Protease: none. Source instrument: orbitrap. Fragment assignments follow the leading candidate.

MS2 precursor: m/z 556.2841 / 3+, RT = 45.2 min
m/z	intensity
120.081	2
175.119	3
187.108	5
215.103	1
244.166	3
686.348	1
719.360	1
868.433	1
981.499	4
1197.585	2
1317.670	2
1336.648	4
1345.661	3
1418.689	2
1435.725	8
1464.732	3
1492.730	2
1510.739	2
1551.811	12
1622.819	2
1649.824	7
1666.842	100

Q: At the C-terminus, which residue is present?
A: R (arginine).

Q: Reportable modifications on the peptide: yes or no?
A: No reportable modification.

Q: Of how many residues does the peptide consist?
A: Residue count: 13.

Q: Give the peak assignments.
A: {"120.081": "imm F", "175.119": "y1", "187.108": "a2", "215.103": "b2", "686.348": "b6", "981.499": "y7", "1197.585": "y9", "1317.670": "a11", "1336.648": "y10-NH3", "1345.661": "b11", "1435.725": "y11-NH3", "1464.732": "a12", "1492.730": "b12", "1551.811": "y12", "1666.842": "precursor"}

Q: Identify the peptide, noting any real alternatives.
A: DVVRTDRNNQFFR [very high]

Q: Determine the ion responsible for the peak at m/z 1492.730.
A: mz=1492.730; ion=b12; description=the first 12 residues (DVVRTDRNNQFF), charge 1+

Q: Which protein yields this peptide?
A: TBC1 domain family member 16 (TBC1D16, Q8TBP0), residues 491 to 503.